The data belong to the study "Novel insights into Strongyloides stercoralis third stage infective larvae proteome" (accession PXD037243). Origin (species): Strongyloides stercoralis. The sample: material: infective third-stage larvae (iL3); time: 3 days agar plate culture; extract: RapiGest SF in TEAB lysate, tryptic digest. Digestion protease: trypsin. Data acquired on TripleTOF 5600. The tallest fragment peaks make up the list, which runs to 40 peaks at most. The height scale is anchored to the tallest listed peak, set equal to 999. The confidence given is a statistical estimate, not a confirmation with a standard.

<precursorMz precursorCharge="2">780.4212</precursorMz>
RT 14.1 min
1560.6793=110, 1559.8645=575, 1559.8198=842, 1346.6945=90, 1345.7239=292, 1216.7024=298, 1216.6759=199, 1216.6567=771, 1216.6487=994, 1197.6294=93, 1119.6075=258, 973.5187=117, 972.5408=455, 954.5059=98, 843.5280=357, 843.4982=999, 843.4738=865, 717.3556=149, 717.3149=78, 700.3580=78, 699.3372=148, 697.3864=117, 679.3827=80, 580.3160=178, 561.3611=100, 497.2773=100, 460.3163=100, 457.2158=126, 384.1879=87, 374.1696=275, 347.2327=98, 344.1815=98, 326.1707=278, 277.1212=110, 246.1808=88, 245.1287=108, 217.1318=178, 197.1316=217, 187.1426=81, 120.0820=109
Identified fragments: y2 +VK at 246.18, y3 +T at 347.23, y4 +L at 460.32, y5 +T at 561.36, y8 +PGQ at 843.50, y9 +E at 972.54, y10 +F at 1119.61, y11 +P at 1216.66, y12 +E at 1345.72, b3 +LTE at 344.18, b6 +PFE at 717.36, b2-H2O at 197.13, b3-H2O at 326.17, b6-H2O at 699.34, a2 at 187.14, int. PF at 245.13, int. FE at 277.12, int. PGQT at 384.19, int. PGQTL at 497.28, imm(F) at 120.08
Peptide: LTEPFEPGQTLTVK
Estimated confidence: 99%
PTMs: none | Monoisotopic mass: 1558.8243 Da | Mass error: +2.3 ppm | Bond coverage: 9 of 13 | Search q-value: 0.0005 | Observed mass: 1558.828 Da